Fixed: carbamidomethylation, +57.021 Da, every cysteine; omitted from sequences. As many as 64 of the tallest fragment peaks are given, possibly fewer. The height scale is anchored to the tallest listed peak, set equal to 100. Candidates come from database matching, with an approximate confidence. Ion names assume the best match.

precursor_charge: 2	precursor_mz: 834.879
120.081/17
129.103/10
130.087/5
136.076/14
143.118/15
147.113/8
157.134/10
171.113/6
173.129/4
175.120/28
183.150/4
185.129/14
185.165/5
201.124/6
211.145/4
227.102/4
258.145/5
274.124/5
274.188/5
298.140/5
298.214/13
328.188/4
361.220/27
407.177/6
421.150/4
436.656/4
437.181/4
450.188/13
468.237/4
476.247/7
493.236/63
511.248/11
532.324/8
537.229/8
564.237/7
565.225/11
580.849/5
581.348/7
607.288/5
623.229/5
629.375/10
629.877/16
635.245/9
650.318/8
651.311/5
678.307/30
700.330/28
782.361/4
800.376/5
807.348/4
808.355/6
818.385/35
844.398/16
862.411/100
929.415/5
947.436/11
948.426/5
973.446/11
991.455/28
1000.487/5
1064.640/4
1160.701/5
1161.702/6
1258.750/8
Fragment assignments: y1 +R (175.120) | y2 +V (274.188) | y3 +S (361.220) | y4 +D (476.247) | y5 +M (607.288) | y8 +PGT (862.411) | y9 +E (991.455) | b2 +AI (185.129) | b3 +L (298.214) | b5 +VD(+52.91) (565.225) | b6 +L (678.307) | b7 +E (807.348) | y8-18 (844.398) | y9-18 (973.446) | a2 (157.134) | a5 (537.229) | internal EP (227.102)
Plausible peptides:
  AILVDLEPGTMDSVR and an iron(III) ion in place of three protons (+52.911 Da), position not fixed by the fragments (90%)
Observed mass: 1667.743 Da

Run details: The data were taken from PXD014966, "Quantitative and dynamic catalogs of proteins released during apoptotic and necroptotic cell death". Taxonomy: Homo sapiens. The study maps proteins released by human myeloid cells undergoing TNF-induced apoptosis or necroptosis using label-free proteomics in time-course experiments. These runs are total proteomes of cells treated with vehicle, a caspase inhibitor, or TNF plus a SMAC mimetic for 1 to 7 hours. enzyme=trypsin. Ions fragmented via HCD.